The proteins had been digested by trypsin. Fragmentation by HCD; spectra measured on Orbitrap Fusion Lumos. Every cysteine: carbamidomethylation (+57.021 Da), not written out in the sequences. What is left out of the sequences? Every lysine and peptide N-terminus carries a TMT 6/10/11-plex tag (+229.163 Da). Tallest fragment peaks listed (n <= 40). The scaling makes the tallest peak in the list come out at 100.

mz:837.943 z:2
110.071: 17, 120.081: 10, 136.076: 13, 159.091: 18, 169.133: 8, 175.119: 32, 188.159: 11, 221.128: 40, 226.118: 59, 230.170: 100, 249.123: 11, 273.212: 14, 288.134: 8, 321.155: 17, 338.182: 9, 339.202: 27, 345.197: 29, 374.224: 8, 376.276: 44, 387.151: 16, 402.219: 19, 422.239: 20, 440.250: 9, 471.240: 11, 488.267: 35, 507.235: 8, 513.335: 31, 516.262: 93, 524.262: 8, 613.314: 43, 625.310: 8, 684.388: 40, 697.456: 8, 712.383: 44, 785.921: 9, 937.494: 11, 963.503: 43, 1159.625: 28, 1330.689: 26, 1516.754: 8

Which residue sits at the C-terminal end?
Arginine, i.e. R.

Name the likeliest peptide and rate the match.
1) N[+0.9840]GNPVPQITWYR (0.99)

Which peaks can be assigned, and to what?
imm. Y = 136.08; imm. W = 159.09; y1 = 175.12; int(PQ) = 226.12; tag ion = 230.17; int(TW) = 288.13; y2-NH3 = 321.16; y2 = 338.18; int(PQI) = 339.20; b1 = 345.20; a2 = 374.22; b2 = 402.22; int(PVPQ) = 422.24; int(PQIT) = 440.25; a3 = 488.27; y3-NH3 = 507.24; b3 = 516.26; y3 = 524.26; b4 = 613.31; y4 = 625.31; a5 = 684.39; b5 = 712.38; b7 = 937.49; y7 = 963.50; y9 = 1159.63; y11 = 1330.69

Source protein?
Basal cell adhesion molecule (BCAM, I3L9I6), residues 178 to 189 (other genes whose proteins hold it: 4).

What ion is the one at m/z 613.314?
m/z 613.314 is labelled b4, which refers to the first 4 residues (NGNP), charge 1+.

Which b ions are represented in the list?
b1, b2, b3, b4, b5 and b7.

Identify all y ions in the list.
y1, y2, y3, y4, y7, y9 and y11.